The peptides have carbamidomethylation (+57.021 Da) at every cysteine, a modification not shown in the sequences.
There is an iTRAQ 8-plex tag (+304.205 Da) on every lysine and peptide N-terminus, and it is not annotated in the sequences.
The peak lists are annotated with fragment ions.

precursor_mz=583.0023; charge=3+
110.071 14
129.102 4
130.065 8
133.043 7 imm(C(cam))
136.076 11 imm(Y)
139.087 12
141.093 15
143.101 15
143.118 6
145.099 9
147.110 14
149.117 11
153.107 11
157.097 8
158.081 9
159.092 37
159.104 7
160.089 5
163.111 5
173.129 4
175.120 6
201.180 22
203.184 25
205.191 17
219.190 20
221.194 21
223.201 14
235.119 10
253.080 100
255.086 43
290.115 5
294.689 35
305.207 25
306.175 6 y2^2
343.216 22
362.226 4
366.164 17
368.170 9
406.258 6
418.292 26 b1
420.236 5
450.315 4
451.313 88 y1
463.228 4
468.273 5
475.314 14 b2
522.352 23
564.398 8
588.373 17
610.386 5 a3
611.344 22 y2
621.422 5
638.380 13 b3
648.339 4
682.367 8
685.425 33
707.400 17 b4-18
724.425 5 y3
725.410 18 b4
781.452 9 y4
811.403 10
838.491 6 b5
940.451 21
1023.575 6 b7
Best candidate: IGYSLQGLCK
Confidence in the match: confident
Next best: -
Modified residues: only the fixed ones
Chemical formula: C64[13C]14H131N19[15N]2O21S
Calculated mass: 1745.9960 Da
Mass error: -6.2 ppm
Backbone bonds with an ion: 9 of 9
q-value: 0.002
Order not shown by the fragments: none

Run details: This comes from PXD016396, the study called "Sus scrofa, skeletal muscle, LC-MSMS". The biological source of the sample is Sus scrofa domesticus. Recorded for this sample: run type: fraction series; strain: Duroc x Landrace x Large White crossbred; material: longissimus dorsi skeletal muscle; multiplexed diets: control (1.31% lysine), lysine deficiency (0.83% lysine), lysine rescue, pooled reference; fraction: 8. Enzyme: trypsin. The instrument in this experiment was Orbitrap Fusion; ions were fragmented by HCD.